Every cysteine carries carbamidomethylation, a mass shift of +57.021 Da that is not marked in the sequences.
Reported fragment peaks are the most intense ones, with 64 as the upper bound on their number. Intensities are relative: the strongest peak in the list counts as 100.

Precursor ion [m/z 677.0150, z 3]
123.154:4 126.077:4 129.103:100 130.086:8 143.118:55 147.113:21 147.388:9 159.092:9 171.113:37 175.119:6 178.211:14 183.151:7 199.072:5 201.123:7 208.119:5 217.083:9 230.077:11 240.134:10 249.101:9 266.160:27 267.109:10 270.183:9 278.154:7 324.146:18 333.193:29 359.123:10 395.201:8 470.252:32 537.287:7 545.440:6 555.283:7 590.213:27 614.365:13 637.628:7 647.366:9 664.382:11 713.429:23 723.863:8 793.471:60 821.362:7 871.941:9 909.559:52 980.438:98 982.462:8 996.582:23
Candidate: GLVEHKPCEGEPLLHWK
Confidence: 99%
Lower-ranked matches: none
Chemical formula: C92H141N25O25S
Calculated mass: 2028.0251 Da
Precursor mass error: -1.0 ppm
Matched intensity: 45%
Cleavages seen: 8 of 16
From protein: Peroxisomal N(1)-acetyl-spermine/spermidine oxidase-like (LOC113493827, A0A7E5VH54)
Position in protein: 168-184
Peaks accounted for:
mz,ion
129.103,y1-18
130.086,y1-17
143.118,a2
147.113,y1
159.092,imm. W
171.113,b2
270.183,b3
333.193,y2
470.252,y3
647.366,internal PLLHW
664.382,b6
723.863,b13^2+
793.471,y6

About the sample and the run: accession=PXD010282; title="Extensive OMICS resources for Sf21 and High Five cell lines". Organisms in this study: Spodoptera frugiperda and Trichoplusia ni. Conditions of this sample: strain: High Five; material: cells; extract: tryptic peptides, high pH reversed-phase prefractionated; method: MaxQuant Andromeda peak list, HCD FTMS. The protease here was trypsin. The software merged each recognised isotope cluster into one peak at charge 1.